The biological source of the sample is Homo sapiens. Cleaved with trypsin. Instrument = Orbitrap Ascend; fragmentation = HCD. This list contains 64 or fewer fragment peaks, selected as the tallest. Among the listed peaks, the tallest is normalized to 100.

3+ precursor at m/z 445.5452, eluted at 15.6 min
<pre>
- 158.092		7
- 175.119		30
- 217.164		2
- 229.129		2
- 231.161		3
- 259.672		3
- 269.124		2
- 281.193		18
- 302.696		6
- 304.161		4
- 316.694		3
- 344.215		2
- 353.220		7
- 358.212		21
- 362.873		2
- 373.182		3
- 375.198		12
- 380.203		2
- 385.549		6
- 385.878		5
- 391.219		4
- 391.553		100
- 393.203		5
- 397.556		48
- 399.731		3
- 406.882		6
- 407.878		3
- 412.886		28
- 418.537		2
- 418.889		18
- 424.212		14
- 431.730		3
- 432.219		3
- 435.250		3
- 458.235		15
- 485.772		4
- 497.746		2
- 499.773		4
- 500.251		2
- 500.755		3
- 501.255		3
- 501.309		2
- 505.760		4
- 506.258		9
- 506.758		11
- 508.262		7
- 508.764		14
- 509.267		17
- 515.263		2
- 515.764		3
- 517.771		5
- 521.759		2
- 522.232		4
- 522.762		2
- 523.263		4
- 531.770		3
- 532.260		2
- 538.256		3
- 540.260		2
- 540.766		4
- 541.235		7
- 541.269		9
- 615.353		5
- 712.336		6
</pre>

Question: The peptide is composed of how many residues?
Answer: Residue count: 8.

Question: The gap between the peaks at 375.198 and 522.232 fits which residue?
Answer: The distance between the peaks is 147.034, which fits the residue mass of methionine (M) with oxidation, 147.035.

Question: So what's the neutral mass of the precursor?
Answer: By the relation M = (m/z − 1.00728) × 3, M is 1333.614 Da.

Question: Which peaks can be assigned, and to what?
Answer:
* 175.12 = y1
* 304.16 = y2
* 375.20 = y3
* 522.23 = y4
* 231.16 = b1++
* 259.67 = b2++
* 316.69 = b3++
* 158.09 = y1-NH3
* 458.24 = y4-CH4SO
* 501.31 = b2-NH3
* 615.35 = b3-NH3
* 358.21 = b4-H3PO4++
* 431.73 = b5-H3PO4++
* 531.77 = b7-H3PO4++
* 412.89 = parent-H3PO4+++
* 424.21 = parent-CH4SO+++

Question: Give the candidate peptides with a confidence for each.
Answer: (tmtpro)-RGNT(ph)M(ox)AER
Confidence: almost certain, 99%

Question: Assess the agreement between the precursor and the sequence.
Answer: The m/z should be 445.5451 in theory, so the error is +0.2 ppm.